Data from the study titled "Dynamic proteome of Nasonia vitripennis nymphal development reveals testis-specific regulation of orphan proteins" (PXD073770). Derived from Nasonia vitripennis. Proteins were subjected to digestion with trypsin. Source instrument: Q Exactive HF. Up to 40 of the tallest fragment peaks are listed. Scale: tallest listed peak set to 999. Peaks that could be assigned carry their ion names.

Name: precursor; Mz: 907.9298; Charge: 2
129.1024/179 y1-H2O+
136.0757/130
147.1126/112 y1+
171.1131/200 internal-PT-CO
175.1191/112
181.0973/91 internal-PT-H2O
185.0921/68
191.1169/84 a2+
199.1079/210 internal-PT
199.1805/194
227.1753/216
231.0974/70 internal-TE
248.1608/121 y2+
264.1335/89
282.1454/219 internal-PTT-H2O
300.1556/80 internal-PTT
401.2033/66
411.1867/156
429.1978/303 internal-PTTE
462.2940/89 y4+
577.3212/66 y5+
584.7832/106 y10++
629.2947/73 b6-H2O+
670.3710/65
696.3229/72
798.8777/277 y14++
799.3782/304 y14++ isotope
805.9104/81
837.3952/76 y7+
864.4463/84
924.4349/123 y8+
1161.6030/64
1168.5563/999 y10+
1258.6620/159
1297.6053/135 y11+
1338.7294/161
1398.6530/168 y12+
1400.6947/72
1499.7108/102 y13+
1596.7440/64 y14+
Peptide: FAPTTEPFSMEDTITK 99%
Formula: C81H123N17O28S; Calculated mass: 1813.8444 Da; Mass error: +0.3 ppm; Matched intensity: 70%; Bonds covered: 11 of 15; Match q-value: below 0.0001; Organism: Nasonia vitripennis; Precursor neutral mass: 1813.845 Da; Stretches of unproven order: F1-A2, P7-F8, M10-E11, T13-I14